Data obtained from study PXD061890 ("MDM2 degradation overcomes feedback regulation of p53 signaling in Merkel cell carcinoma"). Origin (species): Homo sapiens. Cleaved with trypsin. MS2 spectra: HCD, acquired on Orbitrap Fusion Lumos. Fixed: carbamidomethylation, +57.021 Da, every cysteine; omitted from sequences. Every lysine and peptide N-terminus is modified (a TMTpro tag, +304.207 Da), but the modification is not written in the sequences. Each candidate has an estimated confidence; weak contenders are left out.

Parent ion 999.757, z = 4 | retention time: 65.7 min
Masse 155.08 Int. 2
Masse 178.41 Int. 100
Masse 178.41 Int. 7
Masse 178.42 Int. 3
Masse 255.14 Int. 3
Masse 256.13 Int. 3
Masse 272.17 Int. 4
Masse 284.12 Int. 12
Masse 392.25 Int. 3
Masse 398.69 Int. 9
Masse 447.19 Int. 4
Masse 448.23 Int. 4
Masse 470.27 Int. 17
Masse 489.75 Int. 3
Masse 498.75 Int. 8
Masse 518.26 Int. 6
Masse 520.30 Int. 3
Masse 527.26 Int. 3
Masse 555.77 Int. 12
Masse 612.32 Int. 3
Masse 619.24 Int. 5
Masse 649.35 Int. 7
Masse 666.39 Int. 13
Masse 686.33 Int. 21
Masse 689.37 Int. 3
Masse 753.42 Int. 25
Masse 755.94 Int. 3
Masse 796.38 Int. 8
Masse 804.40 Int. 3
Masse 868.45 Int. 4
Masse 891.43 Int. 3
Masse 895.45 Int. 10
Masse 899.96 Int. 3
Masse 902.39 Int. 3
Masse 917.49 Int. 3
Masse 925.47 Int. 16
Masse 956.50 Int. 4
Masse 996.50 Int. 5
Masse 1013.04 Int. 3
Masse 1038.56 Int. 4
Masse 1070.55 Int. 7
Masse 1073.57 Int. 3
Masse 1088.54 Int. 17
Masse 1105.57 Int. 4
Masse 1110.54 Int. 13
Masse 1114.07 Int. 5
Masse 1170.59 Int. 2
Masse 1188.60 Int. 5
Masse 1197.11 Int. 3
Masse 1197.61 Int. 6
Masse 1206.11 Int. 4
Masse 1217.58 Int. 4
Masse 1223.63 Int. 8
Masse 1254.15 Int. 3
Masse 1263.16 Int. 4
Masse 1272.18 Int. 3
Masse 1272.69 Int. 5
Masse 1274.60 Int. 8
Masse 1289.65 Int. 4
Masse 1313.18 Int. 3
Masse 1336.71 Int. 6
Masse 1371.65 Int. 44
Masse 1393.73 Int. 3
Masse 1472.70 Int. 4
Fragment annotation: 155.08: internal GP; 255.14: y2-NH3; 256.13: internal TPG; 272.17: y2; 284.12: internal PGE; 392.25: b1; 447.19: internal PGEY; 470.27: y4; 520.30: b2; 619.24: internal PGEYGD; 649.35: b3; 666.39: y6; 686.33: y13++; 753.42: y7; 796.38: b4; 868.45: y8; 895.45: b5; 899.96: b15++; 925.47: y9; 956.50: b16++; 996.50: b6; 1013.04: b17++; 1070.55: b18++; 1088.54: y10; 1105.57: b19-NH3++; 1110.54: b8; 1114.07: b19++; 1197.11: b21-H2O++; 1197.61: b21-NH3++; 1206.11: b21++; 1217.58: y11; 1223.63: b9; 1254.15: b22-NH3++; 1274.60: y12; 1313.18: b23++; 1336.71: b10; 1371.65: y13; 1393.73: b11; 1472.70: y14
Putative IDs: {"SQEM[Oxidation]VTGGILGPGNHLLDSPSLTPGEYGDSPVPTPR": 0.99}
Molecular formula: C167[13C]7H276N44[15N]2O59S
Bond coverage: 27 of 35
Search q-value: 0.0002
Source protein: Chromodomain-helicase-DNA-binding protein 8 (CHD8, Q9HCK8)
Taxon: Homo sapiens
Order not fixed by the main ion series: P12-H15, P20-S21, P31-V32, P33-T34, P35-R36